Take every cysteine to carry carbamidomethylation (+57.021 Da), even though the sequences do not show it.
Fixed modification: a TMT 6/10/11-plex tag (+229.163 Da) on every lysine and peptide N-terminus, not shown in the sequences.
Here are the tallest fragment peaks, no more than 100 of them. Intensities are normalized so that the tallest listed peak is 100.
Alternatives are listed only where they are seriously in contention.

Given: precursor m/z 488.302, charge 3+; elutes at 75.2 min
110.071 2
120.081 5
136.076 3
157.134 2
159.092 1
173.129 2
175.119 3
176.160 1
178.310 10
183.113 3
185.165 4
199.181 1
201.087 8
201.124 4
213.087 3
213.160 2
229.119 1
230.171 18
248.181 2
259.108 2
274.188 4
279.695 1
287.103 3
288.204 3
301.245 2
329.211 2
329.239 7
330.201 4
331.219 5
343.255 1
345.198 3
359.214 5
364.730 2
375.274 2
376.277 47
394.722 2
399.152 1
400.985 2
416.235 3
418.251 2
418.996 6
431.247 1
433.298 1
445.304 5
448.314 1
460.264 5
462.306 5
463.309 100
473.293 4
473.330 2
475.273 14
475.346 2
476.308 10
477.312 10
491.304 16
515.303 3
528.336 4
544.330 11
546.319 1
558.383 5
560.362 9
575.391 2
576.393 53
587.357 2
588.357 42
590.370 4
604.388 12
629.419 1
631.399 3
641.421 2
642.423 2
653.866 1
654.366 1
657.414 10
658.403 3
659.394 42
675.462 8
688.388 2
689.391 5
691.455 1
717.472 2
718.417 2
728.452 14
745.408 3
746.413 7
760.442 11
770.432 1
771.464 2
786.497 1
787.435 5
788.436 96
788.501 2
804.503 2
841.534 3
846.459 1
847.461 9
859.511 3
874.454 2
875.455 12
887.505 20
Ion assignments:
- int LS-28, 173.129
- int LS-18, 183.113
- int VL-28, 185.165
- int AE, 201.087
- int LS, 201.124
- int VL, 213.160
- int EV, 229.119
- cleaved tag, 230.171
- y3-18^2, 279.695
- b1, 331.219
- y1, 376.277
- b2, 418.251
- y2, 463.309
- b3, 475.273
- y3-18, 558.383
- a4, 560.362
- y3, 576.393
- b4, 588.357
- a5, 631.399
- b5, 659.394
- y4, 675.462
- a6, 760.442
- b6-18, 770.432
- y5-18, 786.497
- b6, 788.436
- y5, 804.503
- a7, 859.511
- b7, 887.505
First choice: TSGLAEVLSK
Probability: 99%
Other possibilities: none
PTMs: only the fixed ones
Molecular formula: C59[13C]8H117N13[15N]2O20
Explained intensity: 64%
Bonds covered: 9 of 9
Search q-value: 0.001
Observed mass: 1461.884 Da
Order not shown by the fragments: none

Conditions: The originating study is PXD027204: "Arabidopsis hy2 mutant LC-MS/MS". The sample originates from Arabidopsis thaliana. The sample: strain: Col-4; material: seedlings; genotype: wild type; medium: half-strength Murashige and Skoog, 1% sucrose, agar; fraction: 5. The proteins were cleaved with trypsin. Instrument and fragmentation method: Orbitrap Fusion Lumos, HCD.